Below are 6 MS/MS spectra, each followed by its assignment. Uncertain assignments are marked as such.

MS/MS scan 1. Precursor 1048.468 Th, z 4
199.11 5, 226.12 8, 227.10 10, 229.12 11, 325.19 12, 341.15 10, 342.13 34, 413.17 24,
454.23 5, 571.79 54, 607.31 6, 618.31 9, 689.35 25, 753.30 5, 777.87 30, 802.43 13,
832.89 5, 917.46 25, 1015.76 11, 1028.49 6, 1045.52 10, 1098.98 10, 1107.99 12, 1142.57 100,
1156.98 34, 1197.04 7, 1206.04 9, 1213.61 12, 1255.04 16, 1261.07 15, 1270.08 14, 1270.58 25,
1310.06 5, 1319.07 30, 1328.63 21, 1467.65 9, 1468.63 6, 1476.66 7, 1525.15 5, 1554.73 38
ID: no reliable match

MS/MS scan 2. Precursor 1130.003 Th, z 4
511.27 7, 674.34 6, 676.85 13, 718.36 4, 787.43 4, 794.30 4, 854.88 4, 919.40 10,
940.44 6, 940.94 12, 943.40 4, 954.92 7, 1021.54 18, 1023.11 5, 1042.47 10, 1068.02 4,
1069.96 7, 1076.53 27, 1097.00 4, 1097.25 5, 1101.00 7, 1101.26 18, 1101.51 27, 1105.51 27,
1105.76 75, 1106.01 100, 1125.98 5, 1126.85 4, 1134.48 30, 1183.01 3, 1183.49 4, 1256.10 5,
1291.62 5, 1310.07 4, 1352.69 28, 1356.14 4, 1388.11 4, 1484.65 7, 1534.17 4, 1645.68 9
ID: unidentified

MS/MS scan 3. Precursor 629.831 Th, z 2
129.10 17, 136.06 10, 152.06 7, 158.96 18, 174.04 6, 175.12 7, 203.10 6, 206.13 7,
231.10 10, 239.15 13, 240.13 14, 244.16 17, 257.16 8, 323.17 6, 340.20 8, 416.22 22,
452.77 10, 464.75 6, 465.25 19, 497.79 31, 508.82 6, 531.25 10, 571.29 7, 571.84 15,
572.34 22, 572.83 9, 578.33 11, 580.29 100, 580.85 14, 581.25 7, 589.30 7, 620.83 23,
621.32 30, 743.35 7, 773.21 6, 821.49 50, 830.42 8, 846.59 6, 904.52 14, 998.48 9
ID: none found

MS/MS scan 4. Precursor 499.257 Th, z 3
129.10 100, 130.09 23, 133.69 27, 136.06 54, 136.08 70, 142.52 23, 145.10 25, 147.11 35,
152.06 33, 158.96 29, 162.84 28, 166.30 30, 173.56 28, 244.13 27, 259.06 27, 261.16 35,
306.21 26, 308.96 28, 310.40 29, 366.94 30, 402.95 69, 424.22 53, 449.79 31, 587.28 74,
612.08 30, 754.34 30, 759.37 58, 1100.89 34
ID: no confident match

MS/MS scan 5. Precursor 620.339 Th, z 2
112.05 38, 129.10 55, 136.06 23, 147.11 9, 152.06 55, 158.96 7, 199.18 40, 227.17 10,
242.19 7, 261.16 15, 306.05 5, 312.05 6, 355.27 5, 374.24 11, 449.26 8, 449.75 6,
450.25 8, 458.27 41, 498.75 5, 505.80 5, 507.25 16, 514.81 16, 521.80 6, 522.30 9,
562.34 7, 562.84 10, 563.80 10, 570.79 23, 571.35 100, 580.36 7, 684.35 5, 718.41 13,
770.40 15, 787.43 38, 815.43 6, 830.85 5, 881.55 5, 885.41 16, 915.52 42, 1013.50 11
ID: IIKS(+79.97)SEKLNK (confidence 0.95)
Formula: C51H95N14O19P
Monoisotopic mass: 1238.6636 Da
Residues the ladder does not order: S5-K7
Annotation: [(129.10, "y1-H2O"), (147.11, "y1"), (199.18, "a2"), (227.17, "b2"), (242.19, "IK internal"), (261.16, "y2"), (355.27, "b3"), (374.24, "y3"), (458.27, "y8-H3PO4^2+"), (507.25, "y8^2+"), (514.81, "y9-H3PO4^2+"), (563.80, "y9^2+"), (571.35, "parent-H3PO4^2+"), (718.41, "y6"), (787.43, "y7-H3PO4"), (881.55, "b8-H3PO4"), (885.41, "y7"), (915.52, "y8-H3PO4"), (1013.50, "y8")]

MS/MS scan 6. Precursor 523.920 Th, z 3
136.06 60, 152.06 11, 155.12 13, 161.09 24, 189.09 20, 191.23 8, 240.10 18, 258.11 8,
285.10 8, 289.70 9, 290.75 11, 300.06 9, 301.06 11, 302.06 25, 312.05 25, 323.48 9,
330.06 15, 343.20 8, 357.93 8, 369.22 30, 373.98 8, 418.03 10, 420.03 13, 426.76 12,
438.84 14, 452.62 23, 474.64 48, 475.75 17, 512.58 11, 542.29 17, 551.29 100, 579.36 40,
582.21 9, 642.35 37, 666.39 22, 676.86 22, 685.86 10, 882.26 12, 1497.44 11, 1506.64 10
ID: TSS(+79.97)IPNSHSPIPPR (confidence 0.70); else TSSIPNS(+79.97)HSPIPPR (confidence 0.25)
Annotation for the first candidate: [(161.09, "a2"), (189.09, "b2"), (258.11, "b3-H3PO4"), (369.22, "y3"), (542.29, "y10-H2O^2+"), (551.29, "y10^2+"), (579.36, "y5"), (642.35, "y12-H3PO4^2+"), (666.39, "y6"), (685.86, "y13-H3PO4^2+")]

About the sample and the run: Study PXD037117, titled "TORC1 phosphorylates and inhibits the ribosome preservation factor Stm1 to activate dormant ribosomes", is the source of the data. The study's record names Saccharomyces cerevisiae and Homo sapiens. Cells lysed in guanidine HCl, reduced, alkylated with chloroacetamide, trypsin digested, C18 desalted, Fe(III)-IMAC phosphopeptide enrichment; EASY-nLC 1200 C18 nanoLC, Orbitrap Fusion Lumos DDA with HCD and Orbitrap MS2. The instrument in this experiment was Orbitrap Fusion Lumos.